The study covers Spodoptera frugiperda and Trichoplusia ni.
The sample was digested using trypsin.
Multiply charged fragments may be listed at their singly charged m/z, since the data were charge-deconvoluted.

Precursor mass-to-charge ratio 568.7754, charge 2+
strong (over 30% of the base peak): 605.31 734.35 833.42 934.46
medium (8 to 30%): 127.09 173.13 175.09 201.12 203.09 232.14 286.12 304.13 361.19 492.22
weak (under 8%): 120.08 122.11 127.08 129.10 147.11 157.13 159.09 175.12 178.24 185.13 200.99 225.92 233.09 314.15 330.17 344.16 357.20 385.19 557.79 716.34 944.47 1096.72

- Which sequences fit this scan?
  AMTVEIMEGR
Conf.: secure
Alternative assignments: none

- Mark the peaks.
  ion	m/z
internal TV-CO	173.13
a2	175.09
y1	175.12
internal TV	201.12
b2	203.09
y2	232.14
internal MT	233.09
b3-H2O	286.12
b3	304.13
internal TVE	330.17
y3-NH3	344.16
y3	361.19
b4-H2O	385.19
y4	492.22
y5	605.31
y6-H2O	716.34
y6	734.35
y7	833.42
y8	934.46

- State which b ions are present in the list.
  b2 and b3.